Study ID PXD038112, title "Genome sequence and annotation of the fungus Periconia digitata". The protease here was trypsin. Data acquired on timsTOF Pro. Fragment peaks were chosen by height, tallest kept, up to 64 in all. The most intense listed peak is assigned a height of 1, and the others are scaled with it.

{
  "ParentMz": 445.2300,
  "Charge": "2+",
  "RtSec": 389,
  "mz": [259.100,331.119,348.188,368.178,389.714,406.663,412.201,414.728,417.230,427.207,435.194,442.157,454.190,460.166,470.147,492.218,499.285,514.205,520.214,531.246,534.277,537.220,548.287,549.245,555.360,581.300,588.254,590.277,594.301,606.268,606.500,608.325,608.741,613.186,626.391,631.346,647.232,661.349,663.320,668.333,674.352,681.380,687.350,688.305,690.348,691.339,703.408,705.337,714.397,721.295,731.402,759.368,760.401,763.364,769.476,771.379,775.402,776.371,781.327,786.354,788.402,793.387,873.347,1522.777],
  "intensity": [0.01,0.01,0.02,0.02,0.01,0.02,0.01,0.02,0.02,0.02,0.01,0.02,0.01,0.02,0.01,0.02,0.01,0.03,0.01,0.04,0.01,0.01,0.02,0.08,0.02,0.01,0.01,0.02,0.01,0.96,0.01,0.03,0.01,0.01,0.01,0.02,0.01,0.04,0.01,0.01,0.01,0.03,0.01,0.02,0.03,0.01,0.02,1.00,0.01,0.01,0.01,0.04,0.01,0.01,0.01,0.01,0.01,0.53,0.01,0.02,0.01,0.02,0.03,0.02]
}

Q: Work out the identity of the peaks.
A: 705.337: y7+, 606.268: y6+, 776.371: y8+, 549.245: y5+, 531.246: y5-H2O+, 688.305: y7-NH3+, 588.254: y6-H2O+

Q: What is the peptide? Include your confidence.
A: LAVGGSEEK
How sure: 95%

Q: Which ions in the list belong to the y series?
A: y5, y6, y7 and y8.

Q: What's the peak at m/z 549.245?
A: The signal at m/z 549.245 corresponds to y5+, namely the last 5 residues (GSEEK), charge 1+.

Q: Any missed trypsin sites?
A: No missed cleavages.

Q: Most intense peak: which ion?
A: m/z: 705.337 | Ion: y7+ | Description: the last 7 residues (VGGSEEK), charge 1+